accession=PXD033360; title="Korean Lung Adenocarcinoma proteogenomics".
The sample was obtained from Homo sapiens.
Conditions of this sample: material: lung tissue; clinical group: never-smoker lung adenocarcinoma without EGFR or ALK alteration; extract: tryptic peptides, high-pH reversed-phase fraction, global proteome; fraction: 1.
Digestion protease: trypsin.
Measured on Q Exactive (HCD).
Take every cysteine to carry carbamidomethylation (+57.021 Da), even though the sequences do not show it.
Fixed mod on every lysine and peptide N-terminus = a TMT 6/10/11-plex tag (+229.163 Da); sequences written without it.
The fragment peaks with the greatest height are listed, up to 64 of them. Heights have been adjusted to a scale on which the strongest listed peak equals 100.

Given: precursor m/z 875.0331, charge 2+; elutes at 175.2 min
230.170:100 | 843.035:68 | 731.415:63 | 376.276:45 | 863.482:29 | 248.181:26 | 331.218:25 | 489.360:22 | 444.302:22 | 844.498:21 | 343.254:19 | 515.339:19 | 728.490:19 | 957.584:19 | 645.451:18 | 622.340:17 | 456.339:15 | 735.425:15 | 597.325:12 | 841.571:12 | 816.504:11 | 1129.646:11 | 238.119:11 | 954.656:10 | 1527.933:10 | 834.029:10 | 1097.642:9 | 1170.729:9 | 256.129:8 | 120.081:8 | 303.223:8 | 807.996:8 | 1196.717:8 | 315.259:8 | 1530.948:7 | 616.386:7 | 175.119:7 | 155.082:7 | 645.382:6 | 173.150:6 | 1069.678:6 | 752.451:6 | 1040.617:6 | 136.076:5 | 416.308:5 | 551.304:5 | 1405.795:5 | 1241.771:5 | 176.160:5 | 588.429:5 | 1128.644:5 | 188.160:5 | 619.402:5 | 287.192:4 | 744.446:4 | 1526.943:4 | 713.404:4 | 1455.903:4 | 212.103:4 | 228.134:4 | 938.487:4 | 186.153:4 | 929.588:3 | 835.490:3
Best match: TLATDILM[Oxidation]GVLK
Confidence in the match: 99%
Modifications: oxidation on M8
Chemical formula: C73[13C]8H143N15[15N]2O22S
Backbone bonds with an ion: 11 of 11
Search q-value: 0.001
Protein: ATP-dependent RNA helicase DHX15 (DHX15, O43143)
Location: 266-277
Ions assigned: 376.276 y1, 489.360 y2, 588.429 y3, 645.451 y4, 331.218 b1, 444.302 b2, 515.339 b3, 616.386 b4, 731.415 b5, 844.498 b6, 957.584 b7, 728.490 y5-CH4SO, 841.571 y6-CH4SO, 954.656 y7-CH4SO, 1069.678 y8-CH4SO, 1170.729 y9-CH4SO, 1241.771 y10-CH4SO, 713.404 b5-H2O, 1040.617 b8-CH4SO, 1097.642 b9-CH4SO, 1196.717 b10-CH4SO, 303.223 a1, 416.308 a2, 816.504 a6, 929.588 a7, 843.035 p-CH4SO++, 230.170 cleaved tag